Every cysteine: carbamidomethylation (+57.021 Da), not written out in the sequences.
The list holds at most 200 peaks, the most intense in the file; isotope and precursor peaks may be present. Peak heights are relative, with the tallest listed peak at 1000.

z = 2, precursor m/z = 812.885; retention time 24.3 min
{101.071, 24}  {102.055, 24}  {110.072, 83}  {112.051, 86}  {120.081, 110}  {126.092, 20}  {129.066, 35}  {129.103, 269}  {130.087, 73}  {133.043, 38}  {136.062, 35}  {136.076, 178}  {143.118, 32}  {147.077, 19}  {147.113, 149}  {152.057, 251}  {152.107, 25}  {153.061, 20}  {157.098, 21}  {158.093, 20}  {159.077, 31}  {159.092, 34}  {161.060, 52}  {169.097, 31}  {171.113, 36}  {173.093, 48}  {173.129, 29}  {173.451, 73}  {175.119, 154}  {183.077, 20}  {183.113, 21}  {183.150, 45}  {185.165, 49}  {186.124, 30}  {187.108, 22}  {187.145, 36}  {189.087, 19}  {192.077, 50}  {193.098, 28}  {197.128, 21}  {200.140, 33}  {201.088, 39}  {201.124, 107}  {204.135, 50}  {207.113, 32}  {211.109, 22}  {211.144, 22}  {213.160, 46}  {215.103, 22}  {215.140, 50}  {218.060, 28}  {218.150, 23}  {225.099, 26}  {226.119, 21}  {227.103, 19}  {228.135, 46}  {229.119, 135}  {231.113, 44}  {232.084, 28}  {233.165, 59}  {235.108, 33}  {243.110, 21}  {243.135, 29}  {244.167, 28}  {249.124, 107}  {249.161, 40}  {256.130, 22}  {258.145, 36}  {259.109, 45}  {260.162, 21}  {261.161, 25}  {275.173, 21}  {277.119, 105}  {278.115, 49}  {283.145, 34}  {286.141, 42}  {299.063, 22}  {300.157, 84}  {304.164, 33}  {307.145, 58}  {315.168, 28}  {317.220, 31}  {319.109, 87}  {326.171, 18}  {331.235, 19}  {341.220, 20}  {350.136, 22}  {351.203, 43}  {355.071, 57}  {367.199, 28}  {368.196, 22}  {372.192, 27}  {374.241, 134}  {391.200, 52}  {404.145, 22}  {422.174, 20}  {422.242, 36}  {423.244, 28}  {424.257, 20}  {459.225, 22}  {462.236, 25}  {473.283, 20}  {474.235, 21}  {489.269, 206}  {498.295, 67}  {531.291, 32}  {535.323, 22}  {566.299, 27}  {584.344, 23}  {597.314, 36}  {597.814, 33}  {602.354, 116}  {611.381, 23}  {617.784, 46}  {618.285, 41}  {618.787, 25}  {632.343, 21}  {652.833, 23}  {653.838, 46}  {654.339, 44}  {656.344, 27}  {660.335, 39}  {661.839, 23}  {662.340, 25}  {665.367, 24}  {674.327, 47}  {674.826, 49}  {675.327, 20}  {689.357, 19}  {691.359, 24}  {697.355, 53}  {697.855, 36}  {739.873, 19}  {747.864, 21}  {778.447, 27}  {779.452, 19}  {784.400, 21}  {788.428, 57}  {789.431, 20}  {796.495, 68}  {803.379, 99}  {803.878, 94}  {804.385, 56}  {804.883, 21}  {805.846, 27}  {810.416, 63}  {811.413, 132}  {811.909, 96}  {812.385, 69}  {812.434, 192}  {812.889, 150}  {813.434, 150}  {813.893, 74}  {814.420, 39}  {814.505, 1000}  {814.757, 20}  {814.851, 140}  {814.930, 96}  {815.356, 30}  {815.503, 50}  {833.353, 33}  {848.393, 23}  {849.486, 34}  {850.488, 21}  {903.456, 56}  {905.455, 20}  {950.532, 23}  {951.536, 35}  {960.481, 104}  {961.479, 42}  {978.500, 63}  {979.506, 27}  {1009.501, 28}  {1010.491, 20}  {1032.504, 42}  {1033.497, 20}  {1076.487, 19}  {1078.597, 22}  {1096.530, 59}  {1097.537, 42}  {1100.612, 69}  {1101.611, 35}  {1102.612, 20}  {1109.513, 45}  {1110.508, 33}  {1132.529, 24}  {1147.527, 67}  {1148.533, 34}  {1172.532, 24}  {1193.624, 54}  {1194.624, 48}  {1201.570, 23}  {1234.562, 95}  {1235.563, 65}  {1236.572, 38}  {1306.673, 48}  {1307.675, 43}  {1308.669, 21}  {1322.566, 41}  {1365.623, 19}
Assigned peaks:
101.07: imm(Q)
102.06: imm(E)
129.10: y1-18
130.09: y1-17
133.04: a1
136.08: imm(Y)
147.11: y1
218.06: b2
319.11: b3
367.20: y3
566.30: y5
653.84: y12(2+)
654.34: y12(2+) isotope
665.37: y6
812.89: prec(2+)
1009.50: y9
1096.53: y10
1097.54: y10 isotope
1306.67: y12
1307.68: y12 isotope
1308.67: y12 2nd isotope
Plausible peptides:
  CGTPLSSQEVAQGYK (90%)
Modifications: only the fixed ones
Formula: C68H109N19O25S
Calculated mass: 1623.7563 Da
Matched intensity: 14%
Bond coverage: 8 of 14
Precursor neutral mass: 1623.755 Da
Residues whose order the peaks leave open: C1-G2, P4-L5, S7-E9, A11-Q12, G13-Y14

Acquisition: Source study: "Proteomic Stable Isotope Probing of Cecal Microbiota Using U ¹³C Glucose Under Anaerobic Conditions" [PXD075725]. Experimental condition: organism: mouse cecal microbiota; treatment: 100% U-13C glucose labelling; medium: deoxygenated M9 medium with 0.3 g/L sodium thioglycolate; setting: anaerobic incubation. Digest: trypsin. The instrument was Orbitrap Fusion Lumos, and the fragmentation method was HCD.